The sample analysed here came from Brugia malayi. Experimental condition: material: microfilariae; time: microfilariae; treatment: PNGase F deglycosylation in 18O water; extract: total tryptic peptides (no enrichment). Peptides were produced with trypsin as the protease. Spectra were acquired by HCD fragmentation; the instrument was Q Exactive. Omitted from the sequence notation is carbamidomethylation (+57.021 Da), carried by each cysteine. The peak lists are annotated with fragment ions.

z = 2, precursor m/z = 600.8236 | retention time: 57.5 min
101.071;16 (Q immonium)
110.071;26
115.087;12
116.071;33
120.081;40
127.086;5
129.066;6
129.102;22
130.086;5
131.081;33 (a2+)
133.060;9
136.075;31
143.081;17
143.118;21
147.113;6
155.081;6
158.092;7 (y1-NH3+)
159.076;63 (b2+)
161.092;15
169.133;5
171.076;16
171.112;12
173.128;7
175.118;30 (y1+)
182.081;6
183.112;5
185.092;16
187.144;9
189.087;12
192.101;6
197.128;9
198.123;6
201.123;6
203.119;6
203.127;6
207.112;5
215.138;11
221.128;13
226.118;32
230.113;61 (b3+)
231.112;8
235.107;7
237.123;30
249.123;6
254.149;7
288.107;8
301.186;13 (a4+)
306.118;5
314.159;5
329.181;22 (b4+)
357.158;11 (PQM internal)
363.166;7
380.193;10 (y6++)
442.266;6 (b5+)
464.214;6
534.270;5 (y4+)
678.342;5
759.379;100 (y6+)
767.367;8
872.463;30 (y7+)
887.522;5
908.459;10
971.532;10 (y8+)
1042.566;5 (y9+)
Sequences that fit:
#1 SAAVLPQMVER [99%]
Chemical formula: C51H89N15O16S
Precursor error: -0.5 ppm
Share of listed intensity explained: 43%
Bond coverage: 6 of 10
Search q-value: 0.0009
From protein: Bm2004 (Bm2004, A0A0H5SPE4)
Location: 169-179
Neutral mass: 1199.633 Da
Stretches of unproven order: S1-A2, P6-Q7, M8-E10